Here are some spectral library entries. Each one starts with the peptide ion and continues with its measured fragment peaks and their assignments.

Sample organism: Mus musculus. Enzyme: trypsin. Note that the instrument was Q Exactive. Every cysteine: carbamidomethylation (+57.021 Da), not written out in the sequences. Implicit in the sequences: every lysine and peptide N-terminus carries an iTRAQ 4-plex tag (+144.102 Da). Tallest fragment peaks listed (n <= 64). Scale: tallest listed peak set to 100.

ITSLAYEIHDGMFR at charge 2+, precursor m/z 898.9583
110.071	21	immonium H
120.081	12	immonium F
136.075	21	immonium Y
138.055	8	?
145.108	48	cleaved tag
158.092	8	y1-17
159.091	11	?
171.113	7	?
175.119	47	y1
178.210	14	?
181.097	9	?
199.107	6	?
230.198	8	a1
244.177	10	?
253.093	6	internal HD
258.193	19	b1
260.136	22	?
274.151	9	?
290.145	10	?
291.070	13	?
291.215	17	?
305.160	8	y2-17
345.225	11	?
355.106	12	?
359.241	9	b2
373.220	27	?
384.238	7	?
402.245	10	?
410.253	10	?
418.277	7	a3
428.260	22	b3-18
445.215	9	?
446.272	19	b3
448.230	7	?
470.273	9	?
474.267	42	?
500.322	6	?
510.248	100	y4
516.253	14	?
531.361	10	a4
539.293	9	?
541.347	18	b4-18
545.342	8	?
559.360	9	b4
573.335	38	?
605.272	12	?
625.275	9	y5
630.399	16	b5
686.420	19	?
762.337	10	y6
800.461	10	?
840.383	12	?
841.381	13	?
863.414	6	?
875.421	16	y7
922.499	7	b7
955.406	9	?
1004.460	9	y8
1167.521	11	y9
1238.556	15	y10
1438.684	7	y12
1539.720	8	y13
1540.727	8	y13 13C
1652.801	7	?
Confidence: 0.99

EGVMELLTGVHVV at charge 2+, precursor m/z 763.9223
102.055	12	immonium E
110.071	100	immonium H
112.899	8	?
120.081	40	?
121.767	7	?
122.275	8	?
124.631	8	?
129.102	8	?
136.075	18	?
145.108	14	cleaved tag
145.398	9	?
159.091	21	?
164.920	18	?
167.479	10	?
171.077	11	?
175.119	14	?
183.149	11	?
189.087	11	?
209.139	30	internal VH-28
215.138	11	internal LT
237.086	10	?
237.134	32	internal VH
237.290	10	?
240.098	12	?
244.092	11	?
246.156	19	a1
255.490	10	?
271.653	9	?
274.151	11	b1
291.215	40	?
310.211	13	?
345.223	12	?
354.212	15	y3
402.247	18	a3
422.254	26	?
430.240	36	b3
492.292	22	?
561.282	14	b4
632.391	34	?
655.847	14	b11^2
690.323	62	b5
803.409	71	b6
916.495	35	b7
1056.555	15	b9-18
1074.566	17	b9
Confidence: 0.99